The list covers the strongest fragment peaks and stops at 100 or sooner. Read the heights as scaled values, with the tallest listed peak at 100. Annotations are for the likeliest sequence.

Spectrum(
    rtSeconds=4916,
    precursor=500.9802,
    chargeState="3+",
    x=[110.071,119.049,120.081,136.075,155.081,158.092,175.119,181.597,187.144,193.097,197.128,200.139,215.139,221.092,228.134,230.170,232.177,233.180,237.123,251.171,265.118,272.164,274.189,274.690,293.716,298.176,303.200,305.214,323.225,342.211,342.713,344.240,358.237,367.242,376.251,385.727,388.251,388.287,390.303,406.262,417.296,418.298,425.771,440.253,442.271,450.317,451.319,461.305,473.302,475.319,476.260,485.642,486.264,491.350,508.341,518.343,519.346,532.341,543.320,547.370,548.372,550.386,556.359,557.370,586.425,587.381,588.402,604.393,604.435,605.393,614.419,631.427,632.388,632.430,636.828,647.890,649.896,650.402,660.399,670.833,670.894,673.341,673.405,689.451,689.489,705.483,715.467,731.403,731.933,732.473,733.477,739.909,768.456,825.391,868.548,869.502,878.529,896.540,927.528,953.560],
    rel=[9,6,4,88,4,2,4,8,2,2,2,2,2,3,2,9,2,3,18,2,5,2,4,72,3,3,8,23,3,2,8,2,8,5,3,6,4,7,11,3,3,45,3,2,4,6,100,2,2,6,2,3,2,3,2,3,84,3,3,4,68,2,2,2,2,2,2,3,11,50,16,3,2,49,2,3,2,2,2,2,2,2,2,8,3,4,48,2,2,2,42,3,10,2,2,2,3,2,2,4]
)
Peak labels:
451.319	y1+ +K(tmtpro)
548.372	y2+ +P
274.690	y2++
605.393	y3+ +G
303.200	y3++
768.456	y4+ +Y
869.502	y5+ +T
418.298	b1+ +(tmtpro)-L
519.346	b2+ +T
632.430	b3+ +I
733.477	b4+ +T
896.540	b5+ +Y
953.560	b6+ +G
587.381	y3-H2O+
614.419	b3-H2O+
715.467	b4-H2O+
878.529	b5-H2O+
390.303	a1+
491.350	a2+
604.435	a3+
705.483	a4+
868.548	a5+
155.081	GP internal
187.144	TI-CO internal
193.097	YG-CO internal
197.128	TI-H2O internal
215.139	TI internal
221.092	YG internal
237.123	TY-CO internal
265.118	TY internal
136.075	imm. Y
305.214	cleaved tag
Best match: (tmtpro)-LTITYGPK(tmtpro) (99%)
Mods: a TMTpro tag on the N-terminus and a TMTpro tag on K8; Monoisotopic mass: 1499.9209 Da; Error: -1.4 ppm; From protein: Fatty acid-binding protein, liver (Fabp1, P12710); Location: 50-57; Organism: Mus musculus

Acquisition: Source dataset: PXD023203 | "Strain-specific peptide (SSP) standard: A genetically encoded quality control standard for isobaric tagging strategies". The sample was sourced from Mus musculus. The digesting enzyme was trypsin. Precursors were fragmented using HCD; instrument: Orbitrap Eclipse.